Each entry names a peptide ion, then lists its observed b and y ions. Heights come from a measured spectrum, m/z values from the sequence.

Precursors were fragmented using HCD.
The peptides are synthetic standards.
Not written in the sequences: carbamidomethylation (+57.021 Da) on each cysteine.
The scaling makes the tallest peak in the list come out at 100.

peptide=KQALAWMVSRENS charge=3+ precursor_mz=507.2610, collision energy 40
m=106.050 i=18 [y1+]
m=220.093 i=2 [y2+]
m=257.161 i=8 [b2+]
m=328.198 i=10 [b3+]
m=349.135 i=1 [y3+]
m=441.282 i=13 [b4+]
m=505.237 i=18 [y4+]
m=512.319 i=37 [b5+]
m=592.269 i=96 [y5+]
m=691.337 i=100 [y6+]
m=698.398 i=29 [b6+]
m=822.377 i=35 [y7+]
m=829.439 i=6 [b7+]

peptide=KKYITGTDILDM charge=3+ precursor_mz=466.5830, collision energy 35
m=129.102 i=16 [b2++]
m=150.058 i=100 [y1+]
m=257.197 i=6 [b2+]
m=265.085 i=54 [y2+]
m=396.734 i=1 [b7++]
m=420.261 i=4 [b3+]
m=454.248 i=53 [b8++]
m=510.790 i=11 [b9++]
m=533.345 i=8 [b4+]
m=567.332 i=2 [b10++]
m=624.845 i=3 [b11++]
m=634.392 i=4 [b5+]
m=691.414 i=1 [b6+]
m=792.461 i=2 [b7+]
m=907.488 i=22 [b8+]
m=1020.572 i=12 [b9+]

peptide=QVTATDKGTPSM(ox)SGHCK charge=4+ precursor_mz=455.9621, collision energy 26
m=147.113 i=3 [y1+]
m=228.134 i=7 [b2+]
m=294.632 i=4 [y5++]
m=368.149 i=10 [y6++]
m=402.518 i=9 [y11+++]
m=440.861 i=10 [y12+++]
m=444.202 i=8 [y3+]
m=460.192 i=96 [y8++]
m=474.543 i=73 [y13+++]
m=498.222 i=66 [y14+++]
m=501.224 i=14 [y4+]
m=510.716 i=3 [y9++]
m=531.905 i=100 [y15+++]
m=539.226 i=18 [y10++]
m=558.912 i=7 [b16+++]
m=564.927 i=6 [y16+++]
m=588.256 i=31 [y5+]
m=603.274 i=9 [y11++]
m=660.787 i=13 [y12++]
m=711.311 i=35 [y13++]
m=735.291 i=7 [y6+]
m=746.830 i=18 [y14++]
m=822.323 i=5 [y7+]
m=919.376 i=5 [y8+]

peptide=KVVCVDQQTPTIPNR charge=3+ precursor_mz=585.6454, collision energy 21
m=175.119 i=1 [y1+]
m=193.611 i=2 [y3++]
m=228.171 i=1 [b2+]
m=289.162 i=1 [y2+]
m=327.239 i=7 [b3+]
m=349.203 i=52 [y6++]
m=351.186 i=1 [b6++]
m=386.215 i=18 [y3+]
m=399.727 i=8 [y7++]
m=415.215 i=4 [b7++]
m=463.756 i=1 [y8++]
m=479.245 i=12 [b8++]
m=487.270 i=3 [b4+]
m=499.299 i=3 [y4+]
m=527.786 i=1 [y9++]
m=529.769 i=48 [b9++]
m=578.295 i=1 [b10++]
m=600.346 i=5 [y5+]
m=628.819 i=1 [b11++]
m=634.833 i=1 [y11++]
m=685.361 i=2 [b12++]
m=697.399 i=100 [y6+]
m=701.365 i=4 [b6+]
m=714.849 i=1 [y12++]
m=764.383 i=1 [y13++]
m=798.447 i=11 [y7+]
m=829.424 i=7 [b7+]
m=926.505 i=1 [y8+]
m=957.482 i=10 [b8+]
m=1058.530 i=18 [b9+]
m=1369.714 i=1 [b12+]

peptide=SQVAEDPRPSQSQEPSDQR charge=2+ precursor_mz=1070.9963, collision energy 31
m=175.119 i=2 [y1+]
m=216.098 i=1 [b2+]
m=303.178 i=23 [y2+]
m=315.166 i=1 [b3+]
m=602.289 i=5 [y5+]
m=629.787 i=1 [y11++]
m=630.273 i=1 [b6+]
m=756.363 i=100 [y13++]
m=883.427 i=1 [b8+]
m=1258.566 i=3 [y11+]
m=1539.703 i=1 [b14+]
m=1838.815 i=3 [b17+]

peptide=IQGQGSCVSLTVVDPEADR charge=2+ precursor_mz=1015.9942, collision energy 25
m=175.119 i=9 [y1+]
m=242.150 i=16 [b2+]
m=290.146 i=3 [y2+]
m=361.183 i=7 [y3+]
m=427.230 i=10 [b4+]
m=571.283 i=2 [b6+]
m=587.278 i=100 [y5+]
m=702.305 i=63 [y6+]
m=731.314 i=3 [b7+]
m=801.374 i=34 [y7+]
m=830.383 i=19 [b8+]
m=866.912 i=3 [y16++]
m=895.423 i=40 [y17++]
m=900.442 i=38 [y8+]
m=917.415 i=8 [b9+]
m=959.452 i=10 [y18++]
m=1001.490 i=44 [y9+]
m=1030.499 i=13 [b10+]
m=1114.574 i=22 [y10+]
m=1131.546 i=8 [b11+]
m=1201.606 i=60 [y11+]
m=1230.615 i=10 [b12+]
m=1300.674 i=15 [y12+]
m=1329.683 i=17 [b13+]
m=1444.710 i=20 [b14+]
m=1460.705 i=12 [y13+]
m=1547.737 i=7 [y14+]
m=1604.758 i=28 [y15+]
m=1789.839 i=14 [y17+]

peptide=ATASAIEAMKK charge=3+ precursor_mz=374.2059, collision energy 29
m=147.113 i=100 [y1+]
m=173.092 i=26 [b2+]
m=239.146 i=6 [y4++]
m=275.208 i=21 [y2+]
m=360.210 i=16 [y6++]
m=395.728 i=19 [y7++]
m=406.248 i=7 [y3+]
m=439.244 i=35 [y8++]
m=477.285 i=27 [y4+]
m=606.328 i=42 [y5+]
m=719.412 i=27 [y6+]
m=790.449 i=25 [y7+]
m=877.481 i=23 [y8+]

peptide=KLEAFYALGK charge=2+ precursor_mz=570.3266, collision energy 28
m=147.113 i=18 [y1+]
m=204.134 i=61 [y2+]
m=242.186 i=21 [b2+]
m=317.218 i=26 [y3+]
m=371.229 i=13 [b3+]
m=376.703 i=1 [b6++]
m=385.216 i=1 [y7++]
m=388.255 i=19 [y4+]
m=412.221 i=2 [b7++]
m=442.266 i=8 [b4+]
m=497.274 i=1 [b9++]
m=506.279 i=1 [y9++]
m=551.319 i=19 [y5+]
m=589.334 i=8 [b5+]
m=698.387 i=21 [y6+]
m=752.398 i=10 [b6+]
m=769.424 i=38 [y7+]
m=823.435 i=23 [b7+]
m=898.467 i=100 [y8+]
m=936.519 i=21 [b8+]
m=993.540 i=10 [b9+]
m=1011.551 i=75 [y9+]

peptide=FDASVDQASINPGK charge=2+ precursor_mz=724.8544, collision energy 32
m=147.113 i=11 [y1+]
m=204.134 i=13 [y2+]
m=263.103 i=85 [b2+]
m=301.187 i=100 [y3+]
m=334.140 i=25 [b3+]
m=415.230 i=45 [y4+]
m=421.172 i=13 [b4+]
m=520.240 i=2 [b5+]
m=528.314 i=8 [y5+]
m=593.807 i=1 [y12++]
m=615.346 i=25 [y6+]
m=635.267 i=3 [b6+]
m=651.320 i=1 [y13++]
m=686.383 i=27 [y7+]
m=763.326 i=1 [b7+]
m=814.442 i=16 [y8+]
m=929.469 i=60 [y9+]
m=1028.537 i=21 [y10+]
m=1115.569 i=18 [y11+]
m=1148.522 i=1 [b11+]
m=1186.606 i=9 [y12+]
m=1301.633 i=5 [y13+]

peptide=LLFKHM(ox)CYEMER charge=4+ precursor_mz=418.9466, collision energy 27
m=175.119 i=33 [y1+]
m=218.105 i=3 [y3++]
m=227.175 i=21 [b2+]
m=304.162 i=64 [y2+]
m=374.244 i=3 [b3+]
m=435.202 i=100 [y3+]
m=473.736 i=6 [b7++]
m=482.870 i=11 [y10+++]
m=520.565 i=9 [y11+++]
m=555.267 i=13 [b8++]
m=564.245 i=19 [y4+]
m=586.220 i=5 [y8++]
m=619.788 i=10 [b9++]
m=650.268 i=2 [y9++]
m=723.802 i=4 [y10++]

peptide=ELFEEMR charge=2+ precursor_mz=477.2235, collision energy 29
m=175.119 i=11 [y1+]
m=243.134 i=14 [b2+]
m=306.159 i=32 [y2+]
m=356.160 i=28 [y5++]
m=390.202 i=1 [b3+]
m=412.702 i=1 [y6++]
m=435.202 i=56 [y3+]
m=564.245 i=75 [y4+]
m=711.313 i=100 [y5+]
m=824.397 i=3 [y6+]

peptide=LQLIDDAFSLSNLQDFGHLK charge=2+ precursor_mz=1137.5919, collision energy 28
m=147.113 i=4 [y1+]
m=242.150 i=96 [b2+]
m=260.197 i=8 [y2+]
m=355.234 i=100 [b3+]
m=397.256 i=10 [y3+]
m=454.277 i=26 [y4+]
m=468.318 i=18 [b4+]
m=583.345 i=15 [b5+]
m=601.346 i=44 [y5+]
m=698.372 i=17 [b6+]
m=716.373 i=31 [y6+]
m=753.391 i=3 [y13++]
m=769.409 i=20 [b7+]
m=788.910 i=2 [y14++]
m=844.431 i=23 [y7+]
m=846.423 i=7 [y15++]
m=903.936 i=10 [y16++]
m=916.477 i=20 [b8+]
m=957.515 i=22 [y8+]
m=960.479 i=24 [y17++]
m=1003.509 i=14 [b9+]
m=1007.997 i=6 [b18++]
m=1017.021 i=45 [y18++]
m=1064.539 i=6 [b19++]
m=1071.558 i=35 [y9+]
m=1081.050 i=6 [y19++]
m=1116.594 i=8 [b10+]
m=1158.590 i=93 [y10+]
m=1203.626 i=2 [b11+]
m=1271.674 i=40 [y11+]
m=1317.668 i=2 [b12+]
m=1358.706 i=85 [y12+]
m=1430.753 i=6 [b13+]
m=1505.775 i=42 [y13+]
m=1576.812 i=16 [y14+]
m=1673.838 i=2 [b15+]
m=1691.839 i=9 [y15+]
m=1806.866 i=14 [y16+]
m=1919.950 i=4 [y17+]

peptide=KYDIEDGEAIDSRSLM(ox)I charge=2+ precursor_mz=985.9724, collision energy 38
m=279.137 i=18 [y2+]
m=292.166 i=48 [b2+]
m=407.193 i=100 [b3+]
m=520.277 i=22 [b4+]
m=649.319 i=13 [b5+]
m=722.387 i=76 [y6+]
m=764.346 i=23 [b6+]
m=837.413 i=28 [y7+]
m=1021.535 i=14 [y9+]
m=1207.599 i=23 [y11+]
m=1322.626 i=12 [y12+]